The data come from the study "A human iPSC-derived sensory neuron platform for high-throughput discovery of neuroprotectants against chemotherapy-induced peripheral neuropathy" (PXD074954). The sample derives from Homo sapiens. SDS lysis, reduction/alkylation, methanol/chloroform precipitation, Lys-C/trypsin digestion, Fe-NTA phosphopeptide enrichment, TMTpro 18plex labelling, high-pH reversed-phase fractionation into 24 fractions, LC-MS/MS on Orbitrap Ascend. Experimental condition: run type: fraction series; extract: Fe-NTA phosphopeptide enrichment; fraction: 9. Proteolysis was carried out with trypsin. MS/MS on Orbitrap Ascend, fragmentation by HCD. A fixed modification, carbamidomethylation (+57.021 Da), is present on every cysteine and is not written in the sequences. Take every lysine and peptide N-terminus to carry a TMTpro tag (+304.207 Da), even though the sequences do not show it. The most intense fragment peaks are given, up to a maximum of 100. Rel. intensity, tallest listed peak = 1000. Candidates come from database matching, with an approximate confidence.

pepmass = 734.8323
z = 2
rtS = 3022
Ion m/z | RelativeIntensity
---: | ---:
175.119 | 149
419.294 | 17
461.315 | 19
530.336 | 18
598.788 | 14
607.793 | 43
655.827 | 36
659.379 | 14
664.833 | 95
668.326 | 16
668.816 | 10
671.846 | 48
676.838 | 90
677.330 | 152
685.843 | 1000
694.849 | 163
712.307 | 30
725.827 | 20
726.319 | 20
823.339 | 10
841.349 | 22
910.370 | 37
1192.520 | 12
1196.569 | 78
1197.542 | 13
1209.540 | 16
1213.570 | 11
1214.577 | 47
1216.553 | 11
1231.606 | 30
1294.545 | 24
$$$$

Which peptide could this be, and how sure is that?
1) RS(+79.97)EGFSMDR (confidence 99%)

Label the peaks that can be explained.
175.119 y1; 461.315 b1; 530.336 b2-H3PO4; 598.788 b8-H3PO4++; 659.379 b3-H3PO4; 685.843 precursor-H3PO4++; 712.307 y6; 725.827 precursor-H2O++; 726.319 precursor-NH3++; 823.339 y7-H2O; 841.349 y7; 910.370 y8-H3PO4; 1196.569 b8-H3PO4; 1294.545 b8

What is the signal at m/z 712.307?
The signal at m/z 712.307 is annotated y6: the last 6 residues (GFSMDR), charge 1+.

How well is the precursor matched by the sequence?
The calculated m/z is 734.8324, so the error is -0.1 ppm.